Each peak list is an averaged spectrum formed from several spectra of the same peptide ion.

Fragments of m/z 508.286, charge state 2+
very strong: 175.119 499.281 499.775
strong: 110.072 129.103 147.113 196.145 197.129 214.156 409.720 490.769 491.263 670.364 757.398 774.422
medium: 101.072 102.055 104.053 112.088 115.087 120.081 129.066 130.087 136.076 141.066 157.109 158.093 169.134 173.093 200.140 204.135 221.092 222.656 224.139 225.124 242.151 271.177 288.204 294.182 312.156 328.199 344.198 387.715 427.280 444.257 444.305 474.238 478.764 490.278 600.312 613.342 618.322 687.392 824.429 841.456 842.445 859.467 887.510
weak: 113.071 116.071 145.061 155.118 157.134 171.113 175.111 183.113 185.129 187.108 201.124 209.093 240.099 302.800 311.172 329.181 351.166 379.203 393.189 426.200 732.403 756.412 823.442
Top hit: QLSGGELRR - 95%
Explained intensity: 57%
Protein match: Glutathione/L-cysteine transport system ATP-binding/permease protein CydC (cydC, P23886)
Residues the ladder does not order: G4-E6, L7-R8
Peak labels: a1 101.072; immonium E 102.055; immonium R-NH3 112.088; int(SG) 145.061; y1-H2O 157.109; y1-NH3 158.093; y1 175.119; int(LS-H2O) 183.113; int(LS) 201.124; a2 214.156; b2-H2O 224.139; b2-NH3 225.124; b2 242.151; b3-H2O 311.172; b3-NH3 312.156; b3 329.181; y6^2+ 344.198; y7-NH3^2+ 379.203; y7^2+ 387.715; b5-NH3 426.200; y3-NH3 427.280; y8^2+ 444.257; y3 444.305; precursor-H2O^2+ 499.281; precursor-NH3^2+ 499.775; y5-NH3 613.342; y6-NH3 670.364; y6 687.392; y7-H2O 756.412; y7-NH3 757.398; y7 774.422; b8-H2O 823.442; b8-NH3 824.429; b8 841.456; b8 iso1 842.445; y8 887.510

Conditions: Taxonomy: Escherichia coli. Fragmentation | HCD.